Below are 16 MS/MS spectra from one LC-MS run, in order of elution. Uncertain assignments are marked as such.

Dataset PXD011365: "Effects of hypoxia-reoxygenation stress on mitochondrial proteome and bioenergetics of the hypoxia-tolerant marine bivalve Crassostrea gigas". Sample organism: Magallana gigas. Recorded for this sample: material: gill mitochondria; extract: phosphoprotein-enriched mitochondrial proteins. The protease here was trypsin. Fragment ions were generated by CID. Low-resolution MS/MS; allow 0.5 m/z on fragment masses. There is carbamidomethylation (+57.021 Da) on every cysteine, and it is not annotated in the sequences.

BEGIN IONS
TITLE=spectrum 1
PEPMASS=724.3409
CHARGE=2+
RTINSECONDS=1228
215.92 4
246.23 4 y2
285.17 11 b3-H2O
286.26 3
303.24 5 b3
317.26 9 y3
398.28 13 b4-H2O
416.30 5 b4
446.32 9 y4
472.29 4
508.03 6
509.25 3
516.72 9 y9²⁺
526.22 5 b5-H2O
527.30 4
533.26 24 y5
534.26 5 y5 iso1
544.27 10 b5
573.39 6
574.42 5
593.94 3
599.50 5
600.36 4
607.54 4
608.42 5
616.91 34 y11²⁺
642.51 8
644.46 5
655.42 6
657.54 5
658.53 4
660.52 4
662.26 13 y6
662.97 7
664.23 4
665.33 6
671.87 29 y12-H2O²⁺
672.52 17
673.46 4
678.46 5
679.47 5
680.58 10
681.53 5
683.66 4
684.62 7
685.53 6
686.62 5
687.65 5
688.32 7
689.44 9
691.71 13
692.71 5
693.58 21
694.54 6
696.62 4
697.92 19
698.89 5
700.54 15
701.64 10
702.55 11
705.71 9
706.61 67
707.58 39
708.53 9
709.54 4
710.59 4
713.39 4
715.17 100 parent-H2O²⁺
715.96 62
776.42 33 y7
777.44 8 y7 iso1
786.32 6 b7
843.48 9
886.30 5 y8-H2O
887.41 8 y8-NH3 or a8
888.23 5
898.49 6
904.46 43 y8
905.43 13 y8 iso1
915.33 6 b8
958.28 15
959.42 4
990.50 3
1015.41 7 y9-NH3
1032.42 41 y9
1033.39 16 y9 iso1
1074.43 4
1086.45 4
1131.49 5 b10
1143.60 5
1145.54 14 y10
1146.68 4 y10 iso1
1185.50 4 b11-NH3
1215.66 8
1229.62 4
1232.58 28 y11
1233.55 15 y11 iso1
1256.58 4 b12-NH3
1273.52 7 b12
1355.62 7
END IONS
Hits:
* SQSLQQNESEAAR 0.99
Formula: C56H94N20O25 | Calculated mass: 1446.6699 Da

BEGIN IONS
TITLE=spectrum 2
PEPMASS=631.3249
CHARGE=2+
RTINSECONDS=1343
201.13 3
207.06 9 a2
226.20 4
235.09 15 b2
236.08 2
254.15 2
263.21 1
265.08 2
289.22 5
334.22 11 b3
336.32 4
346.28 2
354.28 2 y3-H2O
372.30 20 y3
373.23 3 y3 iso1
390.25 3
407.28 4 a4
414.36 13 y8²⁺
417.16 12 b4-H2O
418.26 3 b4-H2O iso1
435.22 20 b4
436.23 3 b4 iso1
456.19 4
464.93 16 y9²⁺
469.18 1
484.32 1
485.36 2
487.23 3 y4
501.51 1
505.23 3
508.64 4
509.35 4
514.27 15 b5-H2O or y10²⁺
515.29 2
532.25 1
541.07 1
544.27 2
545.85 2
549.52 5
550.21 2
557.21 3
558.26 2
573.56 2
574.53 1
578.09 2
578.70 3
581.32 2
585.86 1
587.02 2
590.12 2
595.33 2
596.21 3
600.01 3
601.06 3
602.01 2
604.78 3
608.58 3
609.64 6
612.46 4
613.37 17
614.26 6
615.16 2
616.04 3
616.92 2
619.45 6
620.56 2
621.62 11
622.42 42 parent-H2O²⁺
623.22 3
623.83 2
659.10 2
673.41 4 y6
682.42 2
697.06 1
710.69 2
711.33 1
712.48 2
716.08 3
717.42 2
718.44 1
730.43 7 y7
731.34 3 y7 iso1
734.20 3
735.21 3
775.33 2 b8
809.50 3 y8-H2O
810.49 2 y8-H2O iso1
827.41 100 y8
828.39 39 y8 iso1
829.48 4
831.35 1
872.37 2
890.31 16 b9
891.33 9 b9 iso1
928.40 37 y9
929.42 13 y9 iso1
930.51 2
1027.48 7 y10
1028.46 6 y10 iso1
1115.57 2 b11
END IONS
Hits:
* YAVTPGGEDPKK 0.99
Formula: C56H88N14O19 | Calculated mass: 1260.6350 Da

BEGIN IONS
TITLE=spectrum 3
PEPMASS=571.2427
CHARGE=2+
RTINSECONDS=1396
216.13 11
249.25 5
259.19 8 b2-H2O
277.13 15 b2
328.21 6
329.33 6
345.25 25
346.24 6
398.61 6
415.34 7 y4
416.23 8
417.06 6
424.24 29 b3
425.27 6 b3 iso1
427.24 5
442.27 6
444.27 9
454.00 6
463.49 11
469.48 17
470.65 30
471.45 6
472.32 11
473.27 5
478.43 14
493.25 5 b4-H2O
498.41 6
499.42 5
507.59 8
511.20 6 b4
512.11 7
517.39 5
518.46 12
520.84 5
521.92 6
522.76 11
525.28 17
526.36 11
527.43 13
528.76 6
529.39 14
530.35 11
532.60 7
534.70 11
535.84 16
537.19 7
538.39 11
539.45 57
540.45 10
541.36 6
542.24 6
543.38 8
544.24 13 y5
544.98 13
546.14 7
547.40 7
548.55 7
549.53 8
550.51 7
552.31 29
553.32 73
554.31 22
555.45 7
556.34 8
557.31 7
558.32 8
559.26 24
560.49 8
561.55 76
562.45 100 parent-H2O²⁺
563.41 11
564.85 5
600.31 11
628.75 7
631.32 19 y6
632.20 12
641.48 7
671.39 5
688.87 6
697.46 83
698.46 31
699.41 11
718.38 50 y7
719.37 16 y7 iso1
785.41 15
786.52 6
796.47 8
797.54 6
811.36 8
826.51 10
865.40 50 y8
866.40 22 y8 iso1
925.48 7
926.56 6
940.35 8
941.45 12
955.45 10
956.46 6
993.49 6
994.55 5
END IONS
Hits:
* M[+15.9949]EFSSENGPK 0.98
Formula: C47H72N12O19S | Calculated mass: 1140.4757 Da

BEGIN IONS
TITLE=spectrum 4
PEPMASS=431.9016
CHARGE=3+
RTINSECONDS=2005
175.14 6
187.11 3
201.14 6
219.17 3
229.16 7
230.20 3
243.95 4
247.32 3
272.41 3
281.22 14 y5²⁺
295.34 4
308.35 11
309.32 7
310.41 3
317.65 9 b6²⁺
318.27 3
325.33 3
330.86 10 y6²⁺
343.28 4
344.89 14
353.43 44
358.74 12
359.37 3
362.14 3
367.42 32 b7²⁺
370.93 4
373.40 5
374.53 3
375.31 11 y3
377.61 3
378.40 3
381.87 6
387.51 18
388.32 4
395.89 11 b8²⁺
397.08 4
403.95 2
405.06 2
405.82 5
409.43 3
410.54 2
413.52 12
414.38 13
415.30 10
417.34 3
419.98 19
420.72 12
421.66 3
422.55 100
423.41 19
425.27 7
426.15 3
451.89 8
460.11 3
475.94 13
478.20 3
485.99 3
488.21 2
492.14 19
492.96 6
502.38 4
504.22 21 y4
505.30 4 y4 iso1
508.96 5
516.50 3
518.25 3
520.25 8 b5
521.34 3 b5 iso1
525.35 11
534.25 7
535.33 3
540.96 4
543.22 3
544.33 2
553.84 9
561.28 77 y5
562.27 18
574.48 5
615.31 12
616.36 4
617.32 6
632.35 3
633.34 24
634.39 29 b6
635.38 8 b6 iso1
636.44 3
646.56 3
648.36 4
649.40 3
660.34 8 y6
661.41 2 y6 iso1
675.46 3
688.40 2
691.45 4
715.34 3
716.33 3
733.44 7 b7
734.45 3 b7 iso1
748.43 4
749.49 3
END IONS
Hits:
* AVHLVNVGENNK 0.99
Formula: C55H92N18O18 | Calculated mass: 1292.6837 Da

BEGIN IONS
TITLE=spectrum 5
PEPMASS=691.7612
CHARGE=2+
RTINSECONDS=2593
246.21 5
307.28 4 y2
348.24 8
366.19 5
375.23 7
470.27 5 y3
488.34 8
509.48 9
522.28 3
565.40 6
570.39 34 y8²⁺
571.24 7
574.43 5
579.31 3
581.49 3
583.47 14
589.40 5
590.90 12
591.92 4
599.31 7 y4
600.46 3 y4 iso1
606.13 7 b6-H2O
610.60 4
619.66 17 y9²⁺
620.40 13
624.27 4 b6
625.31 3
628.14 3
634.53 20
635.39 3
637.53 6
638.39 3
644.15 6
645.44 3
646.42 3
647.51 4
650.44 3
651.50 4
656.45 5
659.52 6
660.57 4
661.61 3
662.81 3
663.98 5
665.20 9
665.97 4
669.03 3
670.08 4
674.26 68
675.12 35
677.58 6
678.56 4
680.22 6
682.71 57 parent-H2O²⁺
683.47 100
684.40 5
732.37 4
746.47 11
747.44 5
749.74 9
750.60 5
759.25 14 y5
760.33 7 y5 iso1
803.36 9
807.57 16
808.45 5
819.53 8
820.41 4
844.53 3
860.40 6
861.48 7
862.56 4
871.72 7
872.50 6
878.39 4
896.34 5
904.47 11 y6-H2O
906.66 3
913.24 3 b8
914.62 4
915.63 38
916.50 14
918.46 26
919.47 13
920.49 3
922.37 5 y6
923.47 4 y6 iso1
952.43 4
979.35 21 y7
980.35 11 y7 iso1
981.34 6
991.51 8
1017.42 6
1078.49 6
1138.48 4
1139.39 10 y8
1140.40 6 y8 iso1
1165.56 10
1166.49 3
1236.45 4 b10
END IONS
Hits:
* GSVCGYCEYCK 0.99
Formula: C56H83N15O20S3 | Calculated mass: 1381.5101 Da

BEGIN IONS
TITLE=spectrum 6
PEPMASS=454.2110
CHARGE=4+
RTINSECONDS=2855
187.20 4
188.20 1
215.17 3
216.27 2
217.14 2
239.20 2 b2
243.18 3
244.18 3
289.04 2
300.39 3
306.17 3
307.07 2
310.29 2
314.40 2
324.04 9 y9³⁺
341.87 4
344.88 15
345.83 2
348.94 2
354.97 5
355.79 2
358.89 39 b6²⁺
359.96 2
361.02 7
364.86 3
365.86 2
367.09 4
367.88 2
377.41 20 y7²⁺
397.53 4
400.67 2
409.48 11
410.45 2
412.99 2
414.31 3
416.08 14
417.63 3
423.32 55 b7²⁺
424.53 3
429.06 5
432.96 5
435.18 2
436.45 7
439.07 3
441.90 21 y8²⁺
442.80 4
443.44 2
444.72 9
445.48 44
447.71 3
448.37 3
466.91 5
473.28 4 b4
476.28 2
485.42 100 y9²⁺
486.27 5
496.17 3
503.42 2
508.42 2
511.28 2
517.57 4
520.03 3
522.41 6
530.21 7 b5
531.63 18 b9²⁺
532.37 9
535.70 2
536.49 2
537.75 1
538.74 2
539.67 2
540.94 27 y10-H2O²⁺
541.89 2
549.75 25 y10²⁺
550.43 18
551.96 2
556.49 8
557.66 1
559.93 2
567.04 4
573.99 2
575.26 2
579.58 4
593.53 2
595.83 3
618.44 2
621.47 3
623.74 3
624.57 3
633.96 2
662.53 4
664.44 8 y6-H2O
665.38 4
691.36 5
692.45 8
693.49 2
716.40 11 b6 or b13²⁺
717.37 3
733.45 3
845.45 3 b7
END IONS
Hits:
* THAYGWESEAAVEHAR 0.99
Formula: C79H112N24O26 | Calculated mass: 1812.8180 Da

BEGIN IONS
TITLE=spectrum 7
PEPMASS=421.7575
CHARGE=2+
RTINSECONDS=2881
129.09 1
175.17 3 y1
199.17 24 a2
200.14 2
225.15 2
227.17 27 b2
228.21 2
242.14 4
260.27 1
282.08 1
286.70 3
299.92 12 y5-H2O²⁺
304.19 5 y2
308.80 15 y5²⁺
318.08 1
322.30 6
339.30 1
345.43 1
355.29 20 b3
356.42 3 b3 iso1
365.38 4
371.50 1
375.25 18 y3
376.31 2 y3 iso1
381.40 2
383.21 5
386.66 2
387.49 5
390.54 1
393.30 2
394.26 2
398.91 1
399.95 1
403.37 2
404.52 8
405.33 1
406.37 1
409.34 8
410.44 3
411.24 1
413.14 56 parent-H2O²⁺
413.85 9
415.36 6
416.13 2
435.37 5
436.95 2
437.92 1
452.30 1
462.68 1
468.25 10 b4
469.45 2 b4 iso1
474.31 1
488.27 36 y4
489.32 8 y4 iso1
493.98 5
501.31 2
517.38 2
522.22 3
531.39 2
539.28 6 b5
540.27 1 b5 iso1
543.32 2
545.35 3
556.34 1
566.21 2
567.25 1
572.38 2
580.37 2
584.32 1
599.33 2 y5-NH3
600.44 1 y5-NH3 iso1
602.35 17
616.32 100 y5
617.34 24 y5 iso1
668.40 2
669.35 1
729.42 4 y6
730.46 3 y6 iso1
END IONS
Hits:
* ILQLAER 0.95
Formula: C37H67N11O11 | Calculated mass: 841.5022 Da

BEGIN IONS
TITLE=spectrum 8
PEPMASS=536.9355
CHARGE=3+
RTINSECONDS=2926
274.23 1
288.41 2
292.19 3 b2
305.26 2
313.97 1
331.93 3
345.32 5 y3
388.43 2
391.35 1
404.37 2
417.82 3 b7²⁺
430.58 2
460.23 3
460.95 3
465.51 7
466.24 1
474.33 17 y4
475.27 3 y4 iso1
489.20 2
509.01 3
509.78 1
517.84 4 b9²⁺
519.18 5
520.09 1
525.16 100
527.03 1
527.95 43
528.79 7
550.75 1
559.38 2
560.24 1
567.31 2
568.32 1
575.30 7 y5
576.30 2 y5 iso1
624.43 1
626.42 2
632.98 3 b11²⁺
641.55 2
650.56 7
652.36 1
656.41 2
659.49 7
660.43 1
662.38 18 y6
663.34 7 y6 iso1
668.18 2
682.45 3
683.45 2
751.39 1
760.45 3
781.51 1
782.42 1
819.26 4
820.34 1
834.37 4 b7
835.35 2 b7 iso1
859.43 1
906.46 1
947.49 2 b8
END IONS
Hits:
* YKPDTNDLSTEAVR 0.99
Formula: C68H109N19O26 | Calculated mass: 1607.7791 Da

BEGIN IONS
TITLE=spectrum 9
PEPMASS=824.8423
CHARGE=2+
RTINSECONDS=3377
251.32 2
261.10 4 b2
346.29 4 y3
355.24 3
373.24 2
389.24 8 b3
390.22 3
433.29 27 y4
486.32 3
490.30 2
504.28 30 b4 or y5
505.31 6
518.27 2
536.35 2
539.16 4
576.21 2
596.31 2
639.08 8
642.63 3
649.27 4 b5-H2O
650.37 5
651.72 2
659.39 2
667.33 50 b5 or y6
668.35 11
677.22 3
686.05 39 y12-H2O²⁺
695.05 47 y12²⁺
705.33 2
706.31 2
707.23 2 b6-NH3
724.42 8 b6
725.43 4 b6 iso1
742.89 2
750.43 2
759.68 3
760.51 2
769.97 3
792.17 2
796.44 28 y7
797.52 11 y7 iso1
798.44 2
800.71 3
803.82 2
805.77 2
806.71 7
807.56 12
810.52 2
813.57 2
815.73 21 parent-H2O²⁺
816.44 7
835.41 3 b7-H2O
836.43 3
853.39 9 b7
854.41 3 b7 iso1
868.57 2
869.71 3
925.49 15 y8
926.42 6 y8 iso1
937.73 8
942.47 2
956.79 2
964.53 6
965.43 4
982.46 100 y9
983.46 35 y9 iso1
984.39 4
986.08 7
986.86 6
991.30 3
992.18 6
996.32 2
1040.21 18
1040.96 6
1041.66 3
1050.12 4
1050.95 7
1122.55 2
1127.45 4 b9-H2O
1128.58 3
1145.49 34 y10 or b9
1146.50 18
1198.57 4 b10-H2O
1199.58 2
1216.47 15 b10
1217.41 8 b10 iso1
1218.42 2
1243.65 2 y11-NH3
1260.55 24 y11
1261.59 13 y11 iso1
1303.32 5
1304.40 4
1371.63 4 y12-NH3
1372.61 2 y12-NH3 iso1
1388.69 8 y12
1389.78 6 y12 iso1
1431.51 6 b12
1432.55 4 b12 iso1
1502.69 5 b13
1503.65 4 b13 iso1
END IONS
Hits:
* MEQDYGEEYASQAK 0.99
Formula: C69H101N17O28S | Calculated mass: 1647.6723 Da

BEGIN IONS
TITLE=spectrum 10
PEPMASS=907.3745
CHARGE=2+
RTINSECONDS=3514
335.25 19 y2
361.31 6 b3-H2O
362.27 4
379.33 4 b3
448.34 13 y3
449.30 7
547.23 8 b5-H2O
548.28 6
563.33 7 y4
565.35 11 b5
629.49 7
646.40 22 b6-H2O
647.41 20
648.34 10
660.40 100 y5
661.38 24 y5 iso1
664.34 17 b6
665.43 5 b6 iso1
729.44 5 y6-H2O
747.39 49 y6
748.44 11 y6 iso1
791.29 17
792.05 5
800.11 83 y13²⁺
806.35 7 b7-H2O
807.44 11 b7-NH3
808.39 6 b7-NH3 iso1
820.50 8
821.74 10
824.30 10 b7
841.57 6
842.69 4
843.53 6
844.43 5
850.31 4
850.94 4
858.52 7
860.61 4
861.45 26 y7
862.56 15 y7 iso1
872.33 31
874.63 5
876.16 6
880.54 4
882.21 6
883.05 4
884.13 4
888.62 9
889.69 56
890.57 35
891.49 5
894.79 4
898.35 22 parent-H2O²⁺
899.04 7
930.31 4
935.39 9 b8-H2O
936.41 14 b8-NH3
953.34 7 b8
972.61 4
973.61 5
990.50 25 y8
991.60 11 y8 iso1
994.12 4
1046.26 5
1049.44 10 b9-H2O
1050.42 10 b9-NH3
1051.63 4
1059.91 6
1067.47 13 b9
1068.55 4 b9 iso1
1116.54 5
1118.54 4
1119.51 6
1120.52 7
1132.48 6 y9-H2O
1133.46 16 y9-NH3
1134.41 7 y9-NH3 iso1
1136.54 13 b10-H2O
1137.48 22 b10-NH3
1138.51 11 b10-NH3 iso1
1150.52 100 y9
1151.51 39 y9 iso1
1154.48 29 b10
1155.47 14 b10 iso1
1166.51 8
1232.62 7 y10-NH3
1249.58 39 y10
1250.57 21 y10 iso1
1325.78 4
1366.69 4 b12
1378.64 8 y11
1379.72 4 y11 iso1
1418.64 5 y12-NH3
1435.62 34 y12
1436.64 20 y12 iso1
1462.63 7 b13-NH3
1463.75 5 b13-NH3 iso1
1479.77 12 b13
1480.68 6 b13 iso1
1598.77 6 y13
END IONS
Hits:
* NTYGEVCENSPDICR 0.99
Formula: C72H112N22O29S2 | Calculated mass: 1812.7407 Da

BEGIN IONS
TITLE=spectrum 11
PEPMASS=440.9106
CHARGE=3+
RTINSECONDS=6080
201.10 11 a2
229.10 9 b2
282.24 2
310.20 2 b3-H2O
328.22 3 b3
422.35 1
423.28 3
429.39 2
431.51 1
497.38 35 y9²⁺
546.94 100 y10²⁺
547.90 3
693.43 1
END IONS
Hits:
* DLVGEFSNAIKK 0.60

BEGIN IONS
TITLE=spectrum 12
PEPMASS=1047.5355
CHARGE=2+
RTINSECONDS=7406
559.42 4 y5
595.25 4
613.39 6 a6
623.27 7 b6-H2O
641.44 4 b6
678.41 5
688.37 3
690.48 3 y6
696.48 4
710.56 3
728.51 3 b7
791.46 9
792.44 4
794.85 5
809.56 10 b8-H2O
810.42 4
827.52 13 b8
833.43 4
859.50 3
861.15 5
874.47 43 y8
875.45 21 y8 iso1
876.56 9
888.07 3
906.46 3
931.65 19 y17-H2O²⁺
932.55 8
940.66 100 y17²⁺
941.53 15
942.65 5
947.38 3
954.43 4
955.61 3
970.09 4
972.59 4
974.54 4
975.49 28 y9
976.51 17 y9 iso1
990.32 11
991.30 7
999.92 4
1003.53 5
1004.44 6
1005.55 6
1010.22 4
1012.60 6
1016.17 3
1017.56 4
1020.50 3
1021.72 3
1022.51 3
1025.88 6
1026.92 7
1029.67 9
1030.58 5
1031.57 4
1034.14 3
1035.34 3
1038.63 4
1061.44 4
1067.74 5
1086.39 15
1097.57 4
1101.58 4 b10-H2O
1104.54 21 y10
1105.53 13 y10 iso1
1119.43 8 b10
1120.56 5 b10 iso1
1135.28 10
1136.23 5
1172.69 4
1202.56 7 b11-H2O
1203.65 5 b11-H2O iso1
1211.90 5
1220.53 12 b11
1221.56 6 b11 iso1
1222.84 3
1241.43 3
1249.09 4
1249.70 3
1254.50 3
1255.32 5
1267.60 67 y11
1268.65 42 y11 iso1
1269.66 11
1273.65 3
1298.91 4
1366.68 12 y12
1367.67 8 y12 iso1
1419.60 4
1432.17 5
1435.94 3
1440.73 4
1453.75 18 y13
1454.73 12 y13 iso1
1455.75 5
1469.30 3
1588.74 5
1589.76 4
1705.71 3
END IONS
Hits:
* ITPDTLSVYETPSMGLLEK 0.99
Formula: C93H152N20O32S | Calculated mass: 2093.0602 Da

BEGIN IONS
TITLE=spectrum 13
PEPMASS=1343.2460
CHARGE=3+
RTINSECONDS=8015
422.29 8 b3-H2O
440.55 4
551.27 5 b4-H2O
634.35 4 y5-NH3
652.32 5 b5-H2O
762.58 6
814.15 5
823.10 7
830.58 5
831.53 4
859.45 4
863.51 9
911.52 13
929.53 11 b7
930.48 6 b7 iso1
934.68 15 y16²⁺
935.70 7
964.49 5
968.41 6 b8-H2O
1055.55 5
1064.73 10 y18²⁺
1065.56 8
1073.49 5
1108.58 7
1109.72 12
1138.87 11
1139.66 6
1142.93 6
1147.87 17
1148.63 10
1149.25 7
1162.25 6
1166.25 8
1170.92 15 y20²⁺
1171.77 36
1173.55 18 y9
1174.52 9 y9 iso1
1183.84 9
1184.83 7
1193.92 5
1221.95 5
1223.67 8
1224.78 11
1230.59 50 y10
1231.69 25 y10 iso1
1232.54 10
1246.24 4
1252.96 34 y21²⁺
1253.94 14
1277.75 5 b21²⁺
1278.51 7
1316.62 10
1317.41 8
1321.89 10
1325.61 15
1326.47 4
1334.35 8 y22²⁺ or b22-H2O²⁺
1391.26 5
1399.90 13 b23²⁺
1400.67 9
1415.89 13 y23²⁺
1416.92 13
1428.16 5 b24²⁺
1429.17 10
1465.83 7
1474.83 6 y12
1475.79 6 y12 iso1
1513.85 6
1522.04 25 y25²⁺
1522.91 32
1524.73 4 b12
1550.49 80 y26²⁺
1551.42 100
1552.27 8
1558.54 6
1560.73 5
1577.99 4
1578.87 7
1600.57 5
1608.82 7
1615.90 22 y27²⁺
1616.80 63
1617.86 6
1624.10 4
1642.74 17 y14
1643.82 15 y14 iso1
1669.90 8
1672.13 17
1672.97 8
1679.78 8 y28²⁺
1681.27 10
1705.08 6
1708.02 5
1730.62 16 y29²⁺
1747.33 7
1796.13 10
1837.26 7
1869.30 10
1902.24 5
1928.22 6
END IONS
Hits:
* EYM[+15.9949]ETQMGPDYYYGRPYPQPAMIGPYVYDMETR 0.99
Formula: C181H255N41O56S4 | Calculated mass: 4026.7249 Da

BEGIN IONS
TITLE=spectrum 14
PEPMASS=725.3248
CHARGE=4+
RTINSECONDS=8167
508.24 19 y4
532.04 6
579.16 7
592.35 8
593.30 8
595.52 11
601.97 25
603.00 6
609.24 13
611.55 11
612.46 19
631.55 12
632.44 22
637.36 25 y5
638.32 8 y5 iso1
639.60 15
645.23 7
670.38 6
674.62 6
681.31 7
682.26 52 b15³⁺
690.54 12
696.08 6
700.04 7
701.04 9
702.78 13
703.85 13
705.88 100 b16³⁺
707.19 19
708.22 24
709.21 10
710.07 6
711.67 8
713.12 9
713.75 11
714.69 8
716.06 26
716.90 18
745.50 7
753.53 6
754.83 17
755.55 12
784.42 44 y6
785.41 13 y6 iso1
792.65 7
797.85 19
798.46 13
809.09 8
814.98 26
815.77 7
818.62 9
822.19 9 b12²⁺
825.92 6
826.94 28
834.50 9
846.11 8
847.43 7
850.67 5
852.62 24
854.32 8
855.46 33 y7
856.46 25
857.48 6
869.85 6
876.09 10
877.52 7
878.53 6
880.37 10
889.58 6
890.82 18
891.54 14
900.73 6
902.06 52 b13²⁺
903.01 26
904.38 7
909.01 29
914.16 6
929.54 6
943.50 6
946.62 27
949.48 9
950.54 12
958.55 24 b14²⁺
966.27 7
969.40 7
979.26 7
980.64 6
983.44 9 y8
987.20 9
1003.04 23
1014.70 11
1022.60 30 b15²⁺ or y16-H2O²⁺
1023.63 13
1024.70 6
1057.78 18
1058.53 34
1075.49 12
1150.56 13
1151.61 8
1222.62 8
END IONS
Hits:
* FCREEDDELREYCLQAFESFVR 0.99
Formula: C125H184N34O42S2 | Calculated mass: 2897.2749 Da

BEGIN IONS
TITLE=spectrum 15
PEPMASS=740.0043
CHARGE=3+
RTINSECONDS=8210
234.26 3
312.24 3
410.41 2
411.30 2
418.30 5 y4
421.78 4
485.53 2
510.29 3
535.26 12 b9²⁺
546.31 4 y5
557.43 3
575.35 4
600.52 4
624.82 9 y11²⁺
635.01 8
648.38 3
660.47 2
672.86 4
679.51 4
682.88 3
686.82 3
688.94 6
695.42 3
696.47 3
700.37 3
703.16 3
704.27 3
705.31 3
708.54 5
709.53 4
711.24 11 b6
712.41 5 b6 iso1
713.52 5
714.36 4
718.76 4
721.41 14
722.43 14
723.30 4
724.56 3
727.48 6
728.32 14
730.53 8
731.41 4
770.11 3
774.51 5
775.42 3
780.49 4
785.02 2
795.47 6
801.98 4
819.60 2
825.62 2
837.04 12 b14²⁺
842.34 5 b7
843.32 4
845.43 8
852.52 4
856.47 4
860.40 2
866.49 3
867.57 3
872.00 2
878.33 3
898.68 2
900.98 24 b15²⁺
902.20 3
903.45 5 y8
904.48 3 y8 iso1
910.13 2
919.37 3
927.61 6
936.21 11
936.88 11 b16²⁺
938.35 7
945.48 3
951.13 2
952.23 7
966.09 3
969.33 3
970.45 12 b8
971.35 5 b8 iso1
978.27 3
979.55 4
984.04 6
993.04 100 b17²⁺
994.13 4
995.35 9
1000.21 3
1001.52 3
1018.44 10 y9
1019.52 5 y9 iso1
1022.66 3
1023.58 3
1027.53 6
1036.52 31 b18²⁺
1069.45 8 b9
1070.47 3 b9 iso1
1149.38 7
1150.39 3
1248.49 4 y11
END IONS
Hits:
* HTDEEVMQVMDEDLQALSK 0.99
Formula: C91H148N24O36S2 | Calculated mass: 2216.9929 Da

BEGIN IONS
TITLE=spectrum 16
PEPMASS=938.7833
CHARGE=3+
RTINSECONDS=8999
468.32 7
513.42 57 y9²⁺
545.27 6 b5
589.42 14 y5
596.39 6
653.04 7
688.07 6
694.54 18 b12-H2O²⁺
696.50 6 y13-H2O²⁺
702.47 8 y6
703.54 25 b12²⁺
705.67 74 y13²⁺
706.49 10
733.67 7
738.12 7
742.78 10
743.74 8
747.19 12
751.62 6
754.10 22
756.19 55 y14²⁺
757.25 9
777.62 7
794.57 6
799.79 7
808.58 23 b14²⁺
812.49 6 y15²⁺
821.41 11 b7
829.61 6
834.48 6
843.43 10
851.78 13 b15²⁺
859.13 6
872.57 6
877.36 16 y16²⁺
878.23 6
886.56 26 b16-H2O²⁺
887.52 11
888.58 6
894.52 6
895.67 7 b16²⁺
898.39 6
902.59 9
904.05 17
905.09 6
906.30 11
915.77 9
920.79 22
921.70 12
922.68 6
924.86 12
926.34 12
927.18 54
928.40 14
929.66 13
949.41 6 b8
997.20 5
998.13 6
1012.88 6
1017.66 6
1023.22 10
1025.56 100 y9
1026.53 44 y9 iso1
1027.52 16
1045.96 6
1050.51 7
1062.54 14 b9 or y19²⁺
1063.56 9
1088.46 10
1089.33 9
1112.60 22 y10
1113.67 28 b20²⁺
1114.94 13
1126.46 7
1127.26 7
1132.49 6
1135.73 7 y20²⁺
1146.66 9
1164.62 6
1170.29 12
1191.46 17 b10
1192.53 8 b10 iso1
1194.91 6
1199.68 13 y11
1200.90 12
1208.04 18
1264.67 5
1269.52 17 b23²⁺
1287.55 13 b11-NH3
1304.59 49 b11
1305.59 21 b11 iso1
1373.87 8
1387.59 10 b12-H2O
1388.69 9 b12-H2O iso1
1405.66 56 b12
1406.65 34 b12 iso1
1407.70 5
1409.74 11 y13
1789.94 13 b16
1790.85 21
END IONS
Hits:
* QDDGEFEQLEITPLSSPPELPDVMK 0.99
Formula: C123H192N28O45S | Calculated mass: 2813.3317 Da